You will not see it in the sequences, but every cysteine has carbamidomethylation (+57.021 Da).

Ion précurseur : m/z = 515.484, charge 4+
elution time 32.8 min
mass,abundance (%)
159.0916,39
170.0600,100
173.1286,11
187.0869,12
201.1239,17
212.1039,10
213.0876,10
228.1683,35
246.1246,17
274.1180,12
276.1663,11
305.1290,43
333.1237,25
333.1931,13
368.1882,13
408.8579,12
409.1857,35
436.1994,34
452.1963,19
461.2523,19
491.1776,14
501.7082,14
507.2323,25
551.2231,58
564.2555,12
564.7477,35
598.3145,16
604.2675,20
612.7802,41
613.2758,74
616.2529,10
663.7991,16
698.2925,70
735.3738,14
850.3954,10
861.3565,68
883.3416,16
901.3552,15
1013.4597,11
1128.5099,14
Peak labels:
| m/z | ion |
|---|---|
| 333.19 | y2 +WK |
| 461.25 | y4 +GA |
| 598.31 | y5 +H |
| 735.37 | y6 +H |
| 368.19 | y6^2+ |
| 850.40 | y7 +D |
| 1013.46 | y8 +Y |
| 507.23 | y8^2+ |
| 564.75 | y9^2+ +N(+0.98) |
| 613.28 | y10^2+ +P |
| 409.19 | y10^3+ |
| 663.80 | y11^2+ +T |
| 201.12 | b2 +IS |
| 604.27 | y10-H2O^2+ |
| 616.25 | b5-H2O |
| 173.13 | a2 |
| 491.18 | int PN(+0.98)YD |
| 159.09 | imm. W |
Plausible peptides:
1. ISWCSVTPN(+0.98)YDHHGAWK | 95%
PTMs: deamidation on N9 | Theoretical neutral mass: 2057.9054 Da | Backbone bonds with an ion: 10 of 16

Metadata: The sample was prepared from Equus caballus. The sample: material: seminal plasma. The peptides result from digestion with trypsin. Instrument = Q Exactive HF; fragmentation = HCD.